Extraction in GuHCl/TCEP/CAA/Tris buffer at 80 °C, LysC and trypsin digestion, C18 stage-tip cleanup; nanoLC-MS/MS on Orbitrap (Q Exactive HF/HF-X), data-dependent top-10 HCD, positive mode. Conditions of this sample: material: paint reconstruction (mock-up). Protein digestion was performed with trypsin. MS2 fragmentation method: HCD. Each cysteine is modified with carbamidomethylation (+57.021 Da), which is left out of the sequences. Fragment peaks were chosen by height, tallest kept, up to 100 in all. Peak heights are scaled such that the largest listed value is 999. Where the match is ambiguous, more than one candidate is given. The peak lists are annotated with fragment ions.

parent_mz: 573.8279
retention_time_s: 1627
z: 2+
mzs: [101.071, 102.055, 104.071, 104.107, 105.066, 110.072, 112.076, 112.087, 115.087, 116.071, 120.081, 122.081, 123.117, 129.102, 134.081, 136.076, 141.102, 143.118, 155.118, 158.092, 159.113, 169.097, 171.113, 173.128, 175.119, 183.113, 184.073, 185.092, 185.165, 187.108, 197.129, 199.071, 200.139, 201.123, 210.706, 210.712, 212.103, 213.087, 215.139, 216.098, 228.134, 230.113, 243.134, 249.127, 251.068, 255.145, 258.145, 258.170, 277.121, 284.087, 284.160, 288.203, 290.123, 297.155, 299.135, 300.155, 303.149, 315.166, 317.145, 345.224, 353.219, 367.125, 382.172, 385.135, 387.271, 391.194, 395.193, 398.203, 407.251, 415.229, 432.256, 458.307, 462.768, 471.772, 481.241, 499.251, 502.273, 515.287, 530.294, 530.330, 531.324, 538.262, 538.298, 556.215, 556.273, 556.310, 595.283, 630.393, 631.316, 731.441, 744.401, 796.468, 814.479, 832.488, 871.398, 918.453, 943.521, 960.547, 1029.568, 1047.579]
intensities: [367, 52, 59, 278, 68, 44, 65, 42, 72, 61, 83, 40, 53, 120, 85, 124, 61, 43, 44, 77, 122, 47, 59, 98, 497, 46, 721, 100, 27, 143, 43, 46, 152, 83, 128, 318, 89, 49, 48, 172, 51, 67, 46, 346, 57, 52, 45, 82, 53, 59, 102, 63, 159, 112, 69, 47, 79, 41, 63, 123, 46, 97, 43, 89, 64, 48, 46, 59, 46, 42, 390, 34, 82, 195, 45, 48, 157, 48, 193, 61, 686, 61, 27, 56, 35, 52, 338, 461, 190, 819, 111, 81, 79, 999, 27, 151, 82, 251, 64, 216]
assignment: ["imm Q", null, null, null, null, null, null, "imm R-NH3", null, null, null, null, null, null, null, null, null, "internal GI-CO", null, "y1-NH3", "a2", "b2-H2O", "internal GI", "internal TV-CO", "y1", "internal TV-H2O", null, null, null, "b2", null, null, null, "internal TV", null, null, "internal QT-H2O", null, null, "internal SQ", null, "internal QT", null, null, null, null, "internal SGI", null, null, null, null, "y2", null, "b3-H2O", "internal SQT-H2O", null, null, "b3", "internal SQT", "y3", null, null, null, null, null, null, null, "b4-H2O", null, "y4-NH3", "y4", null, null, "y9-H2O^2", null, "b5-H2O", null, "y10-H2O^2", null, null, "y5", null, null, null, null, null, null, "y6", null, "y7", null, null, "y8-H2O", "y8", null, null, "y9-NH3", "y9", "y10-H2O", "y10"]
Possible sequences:
#1 VSQTTVVSGIR, 0.99
Modified residues: none
Elemental formula: C48H87N15O17
Monoisotopic mass: 1145.6404 Da
Precursor mass error: +0.7 ppm
Explained intensity: 52%
Bonds covered: 10 of 10
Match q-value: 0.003
Specificity: one end was not made by the enzyme
Order not fixed by the main ion series: none